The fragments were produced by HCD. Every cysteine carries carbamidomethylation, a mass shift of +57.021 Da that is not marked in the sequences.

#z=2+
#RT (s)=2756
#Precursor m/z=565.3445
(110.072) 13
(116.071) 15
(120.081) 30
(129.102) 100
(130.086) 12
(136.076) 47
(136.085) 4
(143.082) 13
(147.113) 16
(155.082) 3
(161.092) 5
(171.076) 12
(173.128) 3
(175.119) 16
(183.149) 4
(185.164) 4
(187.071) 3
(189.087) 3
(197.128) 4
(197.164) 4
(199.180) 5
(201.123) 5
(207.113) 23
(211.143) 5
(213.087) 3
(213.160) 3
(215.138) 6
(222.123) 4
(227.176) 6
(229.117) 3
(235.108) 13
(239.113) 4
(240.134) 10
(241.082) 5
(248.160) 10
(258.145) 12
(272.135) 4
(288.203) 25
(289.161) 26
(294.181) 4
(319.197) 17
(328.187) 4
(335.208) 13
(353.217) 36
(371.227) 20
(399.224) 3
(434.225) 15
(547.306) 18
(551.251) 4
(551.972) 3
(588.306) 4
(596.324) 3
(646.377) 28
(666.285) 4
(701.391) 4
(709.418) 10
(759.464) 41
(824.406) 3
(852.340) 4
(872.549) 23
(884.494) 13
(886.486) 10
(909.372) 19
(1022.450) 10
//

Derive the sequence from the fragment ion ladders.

Precursor neutral mass is 1128.674 Da (m/z 565.3445, charge state 2+).

Take water plus a proton (19.018) as the start and read the y series from the C-terminus:
y1 147.113: +128.095 = K
y2 248.160: +101.047 = T
y3 319.197: +71.037 = A
y4 434.225: +115.028 = D
y5 547.306: +113.081 = L/I
y6 646.377: +99.071 = V
y7 759.464: +113.087 = L/I
y8 872.549: +113.085 = L/I
End of the y ladder to MH+: 257.13 = a mass that would fit A + W, or E + K, or R + T

b ions read from the N-terminal end; the starting point is a proton (1.007):
b2 258.145: +257.138 = a mass that would fit E + K, or R + T
b3 371.227: +113.082 = L/I

Result: (257.138 Da)LLVLDATK, incomplete where a mass is shown. L = Leu or Ile.

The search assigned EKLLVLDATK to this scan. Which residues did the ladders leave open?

257.138: EK, 257.138 by calculation
Total: 1128.675 Da calculated, 1128.674 Da from the precursor.

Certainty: very high, 99%
Fragment matches:
m/z 129.10: y(1)-H2O
m/z 130.09: y(1)-NH3
m/z 147.11: y(1)
m/z 240.13: b(2)-H2O
m/z 248.16: y(2)
m/z 258.15: b(2)
m/z 319.20: y(3)
m/z 328.19: int. VLD
m/z 353.22: b(3)-H2O
m/z 371.23: b(3)
m/z 399.22: int. VLDA
m/z 434.23: y(4)
m/z 547.31: y(5)
m/z 646.38: y(6)
m/z 759.46: y(7)
m/z 872.55: y(8)